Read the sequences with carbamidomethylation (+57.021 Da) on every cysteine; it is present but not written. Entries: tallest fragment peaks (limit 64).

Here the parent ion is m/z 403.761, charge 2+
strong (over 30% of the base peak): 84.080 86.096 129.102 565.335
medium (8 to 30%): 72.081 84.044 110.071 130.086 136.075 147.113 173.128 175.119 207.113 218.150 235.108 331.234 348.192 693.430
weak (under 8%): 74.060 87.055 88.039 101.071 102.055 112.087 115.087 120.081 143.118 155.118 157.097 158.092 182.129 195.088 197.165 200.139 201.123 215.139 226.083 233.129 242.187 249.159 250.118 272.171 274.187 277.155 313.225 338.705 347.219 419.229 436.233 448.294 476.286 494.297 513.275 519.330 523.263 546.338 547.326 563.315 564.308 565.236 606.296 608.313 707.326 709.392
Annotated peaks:
| m/z | ion |
|---|---|
| 147.113 | y1 |
| 218.150 | y2 |
| 331.234 | y3 |
| 494.297 | y4 |
| 565.335 | y5 |
| 693.430 | y6 |
| 347.219 | y6^2 |
| 242.187 | b2 |
| 313.225 | b3 |
| 476.286 | b4 |
| 129.102 | y1-H2O |
| 130.086 | y1-NH3 |
| 200.139 | y2-H2O |
| 201.123 | y2-NH3 |
| 338.705 | y6-NH3^2 |
| 448.294 | a4 |
| 348.192 | int(AYL) |
| 419.229 | int(AYLA) |
| 84.080 | imm. K-NH3 |
| 86.096 | imm. L/I |
| 136.075 | imm. Y |
Suggested sequence: LKAYLAK
Probability: 99%
PTMs: none
Explained intensity: 67%

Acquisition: The sample was sourced from Toxoplasma gondii ME49. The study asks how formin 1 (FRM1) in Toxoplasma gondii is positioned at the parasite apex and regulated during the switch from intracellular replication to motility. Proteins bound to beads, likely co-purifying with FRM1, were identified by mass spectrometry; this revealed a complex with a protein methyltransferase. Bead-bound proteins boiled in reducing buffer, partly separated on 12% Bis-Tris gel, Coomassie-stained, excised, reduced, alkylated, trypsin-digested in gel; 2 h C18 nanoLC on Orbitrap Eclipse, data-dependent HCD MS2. Sample details: strain: ME49; extract: in-gel tryptic digest. enzyme=trypsin. The spectra were recorded on Orbitrap Eclipse.